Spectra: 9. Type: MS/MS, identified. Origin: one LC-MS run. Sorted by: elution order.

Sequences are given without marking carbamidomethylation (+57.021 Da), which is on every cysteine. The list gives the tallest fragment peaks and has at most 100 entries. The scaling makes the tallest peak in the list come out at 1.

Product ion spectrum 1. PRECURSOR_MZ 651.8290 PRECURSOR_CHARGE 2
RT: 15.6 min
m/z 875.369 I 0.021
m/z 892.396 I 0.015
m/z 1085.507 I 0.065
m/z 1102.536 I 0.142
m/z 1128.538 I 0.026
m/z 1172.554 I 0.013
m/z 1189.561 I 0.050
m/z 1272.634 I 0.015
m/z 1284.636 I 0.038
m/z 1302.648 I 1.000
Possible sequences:
* LSPLGEEMRDR (fairly high)
Theoretical neutral mass: 1301.6398 Da; Stretches of unproven order: P3-L4, G5-D10
Peak identities: y7-17 = 875.369, y7 = 892.396, y9-17 = 1085.507, y9 = 1102.536, b10 = 1128.538, y10-17 = 1172.554, y10 = 1189.561, precursor = 1302.648

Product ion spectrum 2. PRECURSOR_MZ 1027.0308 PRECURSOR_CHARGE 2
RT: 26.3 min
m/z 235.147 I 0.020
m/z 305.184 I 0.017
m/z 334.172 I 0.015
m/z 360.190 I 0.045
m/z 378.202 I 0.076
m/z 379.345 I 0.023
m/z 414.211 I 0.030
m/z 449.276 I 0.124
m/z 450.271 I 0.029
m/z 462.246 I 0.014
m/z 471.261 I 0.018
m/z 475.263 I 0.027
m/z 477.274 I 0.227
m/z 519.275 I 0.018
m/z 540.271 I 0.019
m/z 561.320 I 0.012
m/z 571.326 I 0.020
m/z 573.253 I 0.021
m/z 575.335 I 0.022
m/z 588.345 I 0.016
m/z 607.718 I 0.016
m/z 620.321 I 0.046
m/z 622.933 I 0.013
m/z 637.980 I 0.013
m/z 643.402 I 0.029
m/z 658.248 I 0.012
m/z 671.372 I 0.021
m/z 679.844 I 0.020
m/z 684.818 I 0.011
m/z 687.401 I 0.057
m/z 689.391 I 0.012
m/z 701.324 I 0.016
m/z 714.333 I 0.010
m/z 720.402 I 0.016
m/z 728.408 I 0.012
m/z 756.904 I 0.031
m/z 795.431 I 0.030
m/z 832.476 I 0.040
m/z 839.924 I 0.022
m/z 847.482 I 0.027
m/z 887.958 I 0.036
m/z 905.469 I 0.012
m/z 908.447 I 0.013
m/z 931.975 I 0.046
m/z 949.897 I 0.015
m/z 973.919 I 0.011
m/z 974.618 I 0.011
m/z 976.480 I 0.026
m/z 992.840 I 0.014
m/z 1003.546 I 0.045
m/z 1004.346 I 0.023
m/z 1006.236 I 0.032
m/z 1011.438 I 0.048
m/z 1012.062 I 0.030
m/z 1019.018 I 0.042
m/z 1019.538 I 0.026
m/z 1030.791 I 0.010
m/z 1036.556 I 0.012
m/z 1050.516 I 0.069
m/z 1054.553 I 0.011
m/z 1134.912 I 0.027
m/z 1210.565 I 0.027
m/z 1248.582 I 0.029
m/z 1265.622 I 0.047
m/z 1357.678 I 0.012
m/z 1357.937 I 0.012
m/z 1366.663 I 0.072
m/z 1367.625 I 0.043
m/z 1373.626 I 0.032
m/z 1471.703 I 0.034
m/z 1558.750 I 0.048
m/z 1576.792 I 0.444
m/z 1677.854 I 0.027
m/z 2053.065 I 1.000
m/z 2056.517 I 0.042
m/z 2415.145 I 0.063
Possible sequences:
* ITYVPITGGTPSM[+15.9949]VTVDGTK (fairly high)
Theoretical neutral mass: 2052.0449 Da; Stretches of unproven order: I1-Y3, P5-I6, G8-T10, P11-V14, V16-D17, G18-K20
Peak identities: y3 = 305.184, b3-18 = 360.190, b3 = 378.202, a4 = 449.276, b4 = 477.274, y5 = 519.275, y6 = 620.321, b6 = 687.401, b10 = 1003.546, y10 = 1050.516, y13-17 = 1248.582, y13 = 1265.622, y14 = 1366.663, y16-18 = 1558.750, y16 = 1576.792, precursor = 2053.065

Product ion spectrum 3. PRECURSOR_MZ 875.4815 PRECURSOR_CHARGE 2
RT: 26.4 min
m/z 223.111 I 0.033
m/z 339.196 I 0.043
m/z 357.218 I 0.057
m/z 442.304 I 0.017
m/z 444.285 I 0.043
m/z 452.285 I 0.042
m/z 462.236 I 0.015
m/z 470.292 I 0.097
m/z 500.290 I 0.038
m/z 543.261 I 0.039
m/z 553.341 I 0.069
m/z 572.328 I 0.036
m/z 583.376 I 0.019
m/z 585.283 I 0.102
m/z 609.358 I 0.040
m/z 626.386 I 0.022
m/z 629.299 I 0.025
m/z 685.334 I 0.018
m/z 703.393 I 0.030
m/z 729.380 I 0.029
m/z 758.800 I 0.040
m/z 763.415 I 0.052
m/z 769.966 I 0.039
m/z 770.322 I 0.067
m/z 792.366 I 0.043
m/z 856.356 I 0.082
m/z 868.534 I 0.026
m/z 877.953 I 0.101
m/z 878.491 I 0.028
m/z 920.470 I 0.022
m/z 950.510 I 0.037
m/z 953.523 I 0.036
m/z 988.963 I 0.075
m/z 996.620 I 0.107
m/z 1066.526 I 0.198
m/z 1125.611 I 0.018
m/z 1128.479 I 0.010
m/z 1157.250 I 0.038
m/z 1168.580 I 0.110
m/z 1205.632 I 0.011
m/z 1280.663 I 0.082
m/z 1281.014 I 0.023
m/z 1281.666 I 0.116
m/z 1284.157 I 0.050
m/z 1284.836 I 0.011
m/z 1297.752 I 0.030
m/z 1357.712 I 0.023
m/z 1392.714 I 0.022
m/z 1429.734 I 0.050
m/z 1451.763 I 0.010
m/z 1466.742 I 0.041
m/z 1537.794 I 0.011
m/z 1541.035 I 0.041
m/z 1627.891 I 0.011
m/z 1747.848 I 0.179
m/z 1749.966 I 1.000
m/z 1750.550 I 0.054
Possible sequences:
* IVSGIITPIHEQWEK (fairly high)
Theoretical neutral mass: 1748.9461 Da; Stretches of unproven order: I1-V2, S3-G4, P8-Q12, W13-K15
Peak identities: b4-18 = 339.196, b4 = 357.218, a5 = 442.304, b5-18 = 452.285, y3 = 462.236, b5 = 470.292, b6 = 583.376, b13-17^2 = 729.380, y8 = 1066.526, y10 = 1280.663, y10 isotope = 1281.666, y13 = 1537.794

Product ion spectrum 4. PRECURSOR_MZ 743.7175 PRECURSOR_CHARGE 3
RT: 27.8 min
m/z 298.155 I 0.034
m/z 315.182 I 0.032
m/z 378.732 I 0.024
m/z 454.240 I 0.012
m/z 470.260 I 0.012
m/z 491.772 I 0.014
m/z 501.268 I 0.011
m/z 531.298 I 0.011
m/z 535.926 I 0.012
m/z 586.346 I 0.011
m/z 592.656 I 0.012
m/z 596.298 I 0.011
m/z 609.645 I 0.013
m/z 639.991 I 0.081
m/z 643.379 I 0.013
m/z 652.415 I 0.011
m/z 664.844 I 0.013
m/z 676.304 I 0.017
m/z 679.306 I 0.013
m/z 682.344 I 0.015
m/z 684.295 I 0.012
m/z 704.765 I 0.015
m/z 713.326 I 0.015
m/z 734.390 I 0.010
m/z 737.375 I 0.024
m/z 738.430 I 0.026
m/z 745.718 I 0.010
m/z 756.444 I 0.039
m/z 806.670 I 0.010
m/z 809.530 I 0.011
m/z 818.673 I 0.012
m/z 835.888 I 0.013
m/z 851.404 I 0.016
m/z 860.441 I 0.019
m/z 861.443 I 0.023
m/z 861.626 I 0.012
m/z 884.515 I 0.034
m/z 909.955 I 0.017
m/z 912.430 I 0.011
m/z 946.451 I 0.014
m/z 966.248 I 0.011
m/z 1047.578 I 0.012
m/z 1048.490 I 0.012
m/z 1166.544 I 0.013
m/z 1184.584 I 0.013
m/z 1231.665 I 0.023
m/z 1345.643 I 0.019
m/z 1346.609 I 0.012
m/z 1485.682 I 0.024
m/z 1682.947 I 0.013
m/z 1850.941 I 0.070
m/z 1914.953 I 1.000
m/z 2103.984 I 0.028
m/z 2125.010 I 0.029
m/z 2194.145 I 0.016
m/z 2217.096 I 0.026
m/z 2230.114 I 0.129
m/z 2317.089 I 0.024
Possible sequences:
* WKPPM[+15.9949]IDNPSYQGIWKPR (fairly high)
Theoretical neutral mass: 2228.1201 Da; Stretches of unproven order: W1-K2, P3-N8, P9-S10, G13-I14, W15-R18
Peak identities: b2-17 = 298.155, b2 = 315.182, y6^2 = 378.732, y4 = 586.346, y11-17^2 = 664.844, y6 = 756.444, y7 = 884.515, y8 = 1047.578, y10 = 1231.665, b11 = 1345.643, y16 = 1914.953

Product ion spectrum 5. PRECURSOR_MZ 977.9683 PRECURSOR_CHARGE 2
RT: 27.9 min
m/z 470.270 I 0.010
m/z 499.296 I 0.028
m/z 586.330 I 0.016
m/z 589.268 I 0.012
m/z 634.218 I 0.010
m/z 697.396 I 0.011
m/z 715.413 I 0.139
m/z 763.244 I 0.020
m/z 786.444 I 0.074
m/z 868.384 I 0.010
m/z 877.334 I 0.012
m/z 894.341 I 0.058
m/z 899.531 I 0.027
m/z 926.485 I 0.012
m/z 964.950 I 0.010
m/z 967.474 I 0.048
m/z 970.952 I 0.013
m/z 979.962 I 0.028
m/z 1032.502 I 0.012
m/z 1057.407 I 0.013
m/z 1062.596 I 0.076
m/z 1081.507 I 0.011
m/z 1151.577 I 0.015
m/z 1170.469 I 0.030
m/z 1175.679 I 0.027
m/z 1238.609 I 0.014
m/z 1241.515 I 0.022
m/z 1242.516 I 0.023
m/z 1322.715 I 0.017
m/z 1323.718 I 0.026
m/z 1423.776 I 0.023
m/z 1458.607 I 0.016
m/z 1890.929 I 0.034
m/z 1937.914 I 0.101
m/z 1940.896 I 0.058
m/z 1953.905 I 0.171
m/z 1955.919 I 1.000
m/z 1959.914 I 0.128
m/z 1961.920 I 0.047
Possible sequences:
* GCGEQTM[+15.9949]IYLAPTLAASR (fairly high)
Theoretical neutral mass: 1953.9288 Da; Stretches of unproven order: G1-T6, P12-R18
Peak identities: y5-18 = 499.296, y7-18 = 697.396, y7 = 715.413, b7-17 = 763.244, y8 = 786.444, y9 = 899.531, y10 = 1062.596, y11 = 1175.679, y12 = 1322.715, y12 isotope = 1323.718

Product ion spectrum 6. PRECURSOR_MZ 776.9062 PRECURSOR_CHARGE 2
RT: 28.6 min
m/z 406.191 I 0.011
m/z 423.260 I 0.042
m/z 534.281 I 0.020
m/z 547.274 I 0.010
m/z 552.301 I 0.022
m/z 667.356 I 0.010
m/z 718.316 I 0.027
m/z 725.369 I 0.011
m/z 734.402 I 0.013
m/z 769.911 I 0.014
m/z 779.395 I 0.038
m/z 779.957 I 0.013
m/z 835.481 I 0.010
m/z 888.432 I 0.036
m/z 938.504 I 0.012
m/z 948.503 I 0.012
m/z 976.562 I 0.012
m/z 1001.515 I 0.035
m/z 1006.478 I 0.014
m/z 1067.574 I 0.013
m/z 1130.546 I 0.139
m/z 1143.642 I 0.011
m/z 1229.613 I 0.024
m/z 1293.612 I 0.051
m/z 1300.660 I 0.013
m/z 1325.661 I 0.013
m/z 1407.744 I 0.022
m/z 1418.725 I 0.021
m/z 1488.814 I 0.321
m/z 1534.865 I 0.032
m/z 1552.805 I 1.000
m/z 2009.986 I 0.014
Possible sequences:
* GM[+15.9949]LREDAVLEYLK (fairly high)
Theoretical neutral mass: 1551.7967 Da; Stretches of unproven order: G1-D6, A7-V8, L12-K13
Peak identities: y3 = 423.260, y4 = 552.301, b6 = 718.316, y7 = 835.481, b8 = 888.432, b9 = 1001.515, b10 = 1130.546, b11-64 = 1229.613, b11 = 1293.612, precursor = 1552.805

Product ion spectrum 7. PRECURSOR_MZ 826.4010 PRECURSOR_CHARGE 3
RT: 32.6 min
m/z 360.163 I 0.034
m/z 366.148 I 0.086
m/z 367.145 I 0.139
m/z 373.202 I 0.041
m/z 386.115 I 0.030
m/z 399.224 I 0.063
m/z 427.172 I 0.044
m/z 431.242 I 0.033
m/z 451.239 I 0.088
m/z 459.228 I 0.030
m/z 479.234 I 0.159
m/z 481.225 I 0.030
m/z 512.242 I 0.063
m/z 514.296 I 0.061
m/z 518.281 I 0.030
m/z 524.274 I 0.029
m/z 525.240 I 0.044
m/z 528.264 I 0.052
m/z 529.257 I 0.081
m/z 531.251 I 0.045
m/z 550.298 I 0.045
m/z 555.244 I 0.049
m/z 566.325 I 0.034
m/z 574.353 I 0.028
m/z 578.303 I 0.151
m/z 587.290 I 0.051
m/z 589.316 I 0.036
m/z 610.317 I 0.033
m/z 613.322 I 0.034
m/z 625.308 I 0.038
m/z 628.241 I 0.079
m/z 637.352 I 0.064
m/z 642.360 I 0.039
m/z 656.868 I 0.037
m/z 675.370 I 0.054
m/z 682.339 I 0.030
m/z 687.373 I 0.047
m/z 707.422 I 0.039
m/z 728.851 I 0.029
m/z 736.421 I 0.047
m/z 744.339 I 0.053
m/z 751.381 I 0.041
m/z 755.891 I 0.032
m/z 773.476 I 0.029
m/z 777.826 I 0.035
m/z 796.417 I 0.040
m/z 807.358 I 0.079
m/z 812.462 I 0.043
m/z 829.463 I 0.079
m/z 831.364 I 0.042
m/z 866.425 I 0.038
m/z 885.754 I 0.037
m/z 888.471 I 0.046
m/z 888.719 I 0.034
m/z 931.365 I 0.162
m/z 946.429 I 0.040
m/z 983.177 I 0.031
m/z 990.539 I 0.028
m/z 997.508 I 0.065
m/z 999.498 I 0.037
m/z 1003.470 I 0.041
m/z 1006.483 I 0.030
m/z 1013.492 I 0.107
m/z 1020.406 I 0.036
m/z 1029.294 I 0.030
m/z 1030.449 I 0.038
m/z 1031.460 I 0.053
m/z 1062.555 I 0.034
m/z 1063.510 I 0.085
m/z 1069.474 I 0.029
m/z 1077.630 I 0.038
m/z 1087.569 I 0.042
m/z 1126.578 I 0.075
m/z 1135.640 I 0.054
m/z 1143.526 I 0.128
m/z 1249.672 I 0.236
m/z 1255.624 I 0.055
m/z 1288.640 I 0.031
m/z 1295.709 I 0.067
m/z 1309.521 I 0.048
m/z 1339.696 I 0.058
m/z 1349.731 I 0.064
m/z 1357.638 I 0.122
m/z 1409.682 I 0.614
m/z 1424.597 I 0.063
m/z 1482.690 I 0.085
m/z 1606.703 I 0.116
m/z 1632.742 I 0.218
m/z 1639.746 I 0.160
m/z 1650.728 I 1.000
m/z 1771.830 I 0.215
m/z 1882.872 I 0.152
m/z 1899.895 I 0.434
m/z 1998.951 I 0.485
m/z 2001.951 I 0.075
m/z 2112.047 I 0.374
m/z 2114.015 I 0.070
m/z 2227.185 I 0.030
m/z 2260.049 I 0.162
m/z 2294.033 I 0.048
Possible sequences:
* FAM[+15.9949]IVQGEEVTLLVNCEEHSR (fairly high)
Theoretical neutral mass: 2476.1726 Da; Stretches of unproven order: F1-M3, G7-V10, T11-L12, N15-R21
Peak identities: b3 = 366.148, a4 = 451.239, b4 = 479.234, b5 = 578.303, b6-64 = 642.360, y7 = 931.365, b9-18 = 1003.470, y8 = 1030.449, y9 = 1143.526, y11 = 1357.638, y15 = 1771.830, y16-17 = 1882.872, y16 = 1899.895, y17 = 1998.951, y18 = 2112.047

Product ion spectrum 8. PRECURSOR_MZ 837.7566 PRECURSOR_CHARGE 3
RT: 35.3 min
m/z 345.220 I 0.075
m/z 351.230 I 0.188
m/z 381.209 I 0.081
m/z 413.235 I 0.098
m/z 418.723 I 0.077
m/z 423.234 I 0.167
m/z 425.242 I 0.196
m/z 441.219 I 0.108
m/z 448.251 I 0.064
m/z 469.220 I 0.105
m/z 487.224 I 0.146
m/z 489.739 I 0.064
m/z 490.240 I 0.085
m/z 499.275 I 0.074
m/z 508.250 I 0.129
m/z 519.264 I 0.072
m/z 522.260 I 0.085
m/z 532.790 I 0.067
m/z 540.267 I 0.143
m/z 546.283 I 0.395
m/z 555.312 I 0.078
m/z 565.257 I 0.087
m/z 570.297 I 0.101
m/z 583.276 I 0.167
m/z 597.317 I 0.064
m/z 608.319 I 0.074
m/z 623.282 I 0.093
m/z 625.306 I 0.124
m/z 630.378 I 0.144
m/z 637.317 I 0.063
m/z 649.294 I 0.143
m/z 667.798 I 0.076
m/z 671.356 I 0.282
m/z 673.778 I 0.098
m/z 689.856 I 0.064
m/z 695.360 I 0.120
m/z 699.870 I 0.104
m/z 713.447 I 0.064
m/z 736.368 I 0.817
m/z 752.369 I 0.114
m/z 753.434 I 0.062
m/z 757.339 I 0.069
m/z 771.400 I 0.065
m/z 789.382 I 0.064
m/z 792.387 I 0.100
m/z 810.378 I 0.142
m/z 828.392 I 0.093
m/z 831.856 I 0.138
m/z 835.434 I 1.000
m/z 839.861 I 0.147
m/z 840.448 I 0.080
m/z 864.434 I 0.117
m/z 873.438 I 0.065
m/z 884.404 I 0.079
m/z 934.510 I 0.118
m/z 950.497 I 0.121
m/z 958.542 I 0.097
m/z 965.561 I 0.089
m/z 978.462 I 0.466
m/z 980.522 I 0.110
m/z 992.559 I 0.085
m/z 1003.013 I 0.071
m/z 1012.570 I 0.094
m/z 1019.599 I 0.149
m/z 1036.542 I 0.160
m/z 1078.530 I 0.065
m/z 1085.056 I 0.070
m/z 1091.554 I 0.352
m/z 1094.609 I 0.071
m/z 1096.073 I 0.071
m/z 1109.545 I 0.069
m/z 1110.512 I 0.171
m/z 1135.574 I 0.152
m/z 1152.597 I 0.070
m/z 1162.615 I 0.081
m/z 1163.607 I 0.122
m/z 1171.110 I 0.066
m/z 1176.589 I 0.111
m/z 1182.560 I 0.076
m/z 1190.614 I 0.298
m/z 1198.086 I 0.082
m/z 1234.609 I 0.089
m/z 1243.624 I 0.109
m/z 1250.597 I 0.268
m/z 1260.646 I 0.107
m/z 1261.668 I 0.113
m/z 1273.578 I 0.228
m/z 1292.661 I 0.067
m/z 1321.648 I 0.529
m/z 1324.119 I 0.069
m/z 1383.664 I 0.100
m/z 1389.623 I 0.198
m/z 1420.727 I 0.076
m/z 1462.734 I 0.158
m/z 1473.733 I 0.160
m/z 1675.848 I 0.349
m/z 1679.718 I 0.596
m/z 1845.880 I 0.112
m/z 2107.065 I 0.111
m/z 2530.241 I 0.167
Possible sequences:
* VRFYEGPELVADSNVVLDTTMR (high)
Theoretical neutral mass: 2510.2475 Da; Stretches of unproven order: V1-E5, P7-E8, S13-N14, T19-R22
Peak identities: b8^2 = 489.739, y4-18 = 490.240, y4 = 508.250, b9^2 = 546.283, y5 = 623.282, b5 = 695.360, y6 = 736.368, b6 = 752.369, b14^2 = 789.382, y7 = 835.434, y8 = 934.510, b8 = 978.462, b9 = 1091.554, y10 = 1135.574, b10 = 1190.614, y21-17^2 = 1198.086, b11-18 = 1243.624, y11 = 1250.597, b11 = 1261.668, y12 = 1321.648, y13 = 1420.727

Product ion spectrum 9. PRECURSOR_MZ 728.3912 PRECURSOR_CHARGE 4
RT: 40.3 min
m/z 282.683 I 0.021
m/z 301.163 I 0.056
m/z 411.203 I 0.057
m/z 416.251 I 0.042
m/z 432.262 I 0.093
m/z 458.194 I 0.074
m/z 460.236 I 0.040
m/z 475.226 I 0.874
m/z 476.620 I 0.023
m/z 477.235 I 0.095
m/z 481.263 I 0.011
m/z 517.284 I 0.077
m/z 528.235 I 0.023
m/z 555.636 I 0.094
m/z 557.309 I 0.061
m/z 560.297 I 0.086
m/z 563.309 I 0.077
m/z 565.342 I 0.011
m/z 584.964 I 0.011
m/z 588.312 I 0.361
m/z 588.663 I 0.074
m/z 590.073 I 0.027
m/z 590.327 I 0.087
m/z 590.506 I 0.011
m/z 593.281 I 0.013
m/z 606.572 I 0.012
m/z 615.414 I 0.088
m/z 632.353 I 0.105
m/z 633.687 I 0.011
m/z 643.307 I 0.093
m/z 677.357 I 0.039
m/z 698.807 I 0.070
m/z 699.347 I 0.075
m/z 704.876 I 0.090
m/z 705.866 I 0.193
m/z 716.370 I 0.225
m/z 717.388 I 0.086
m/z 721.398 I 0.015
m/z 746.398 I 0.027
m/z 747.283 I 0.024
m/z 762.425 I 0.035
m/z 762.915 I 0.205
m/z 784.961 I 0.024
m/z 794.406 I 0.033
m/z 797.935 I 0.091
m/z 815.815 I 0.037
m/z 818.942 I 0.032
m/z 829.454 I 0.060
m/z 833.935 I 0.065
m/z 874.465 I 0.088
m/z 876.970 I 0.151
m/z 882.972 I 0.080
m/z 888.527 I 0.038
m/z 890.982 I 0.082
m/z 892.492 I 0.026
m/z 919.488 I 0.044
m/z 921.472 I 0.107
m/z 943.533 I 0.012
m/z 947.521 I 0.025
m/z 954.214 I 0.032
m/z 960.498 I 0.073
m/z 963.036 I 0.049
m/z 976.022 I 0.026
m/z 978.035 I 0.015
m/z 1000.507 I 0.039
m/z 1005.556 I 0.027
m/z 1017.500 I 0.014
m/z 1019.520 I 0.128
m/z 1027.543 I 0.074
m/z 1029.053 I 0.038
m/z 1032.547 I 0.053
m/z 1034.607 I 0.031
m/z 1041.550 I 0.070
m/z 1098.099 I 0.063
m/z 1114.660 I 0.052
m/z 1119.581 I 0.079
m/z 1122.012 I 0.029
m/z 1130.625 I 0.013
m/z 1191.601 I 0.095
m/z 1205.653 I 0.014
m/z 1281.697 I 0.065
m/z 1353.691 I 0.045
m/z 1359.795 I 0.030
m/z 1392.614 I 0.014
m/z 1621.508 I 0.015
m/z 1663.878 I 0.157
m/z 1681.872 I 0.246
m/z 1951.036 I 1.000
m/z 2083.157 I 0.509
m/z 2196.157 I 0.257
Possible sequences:
* SRPHDNIVISPHGIASVLGMLQLGADGR (high)
Theoretical neutral mass: 2909.5294 Da; Stretches of unproven order: S1-D5, N6-V8, P11-H12, I14-A15, G24-R28
Peak identities: y5-17 = 458.194, b8^2 = 460.236, y5 = 475.226, b10^2 = 560.297, y6 = 588.312, b5 = 593.281, b12^2 = 677.357, y7-17 = 699.347, b13^2 = 705.866, y7 = 716.370, b15^2 = 797.935, y8 = 829.454, b17^2 = 890.982, b8 = 919.488, b18^2 = 947.521, y9 = 960.498, b19^2 = 976.022, y10-17 = 1000.507, y10 = 1017.500, b9 = 1032.547, b20^2 = 1041.550, b21^2 = 1098.099, b10 = 1119.581, b12 = 1353.691, b16-18 = 1663.878, b16 = 1681.872, b19 = 1951.036

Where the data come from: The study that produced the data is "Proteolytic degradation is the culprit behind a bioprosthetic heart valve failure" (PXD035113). Sample: Homo sapiens. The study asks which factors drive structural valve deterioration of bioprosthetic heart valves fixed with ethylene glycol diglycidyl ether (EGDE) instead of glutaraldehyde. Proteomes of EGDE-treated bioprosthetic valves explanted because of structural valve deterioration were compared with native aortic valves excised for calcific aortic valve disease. Peptides were generated by digestion with trypsin. These spectra were measured on maXis.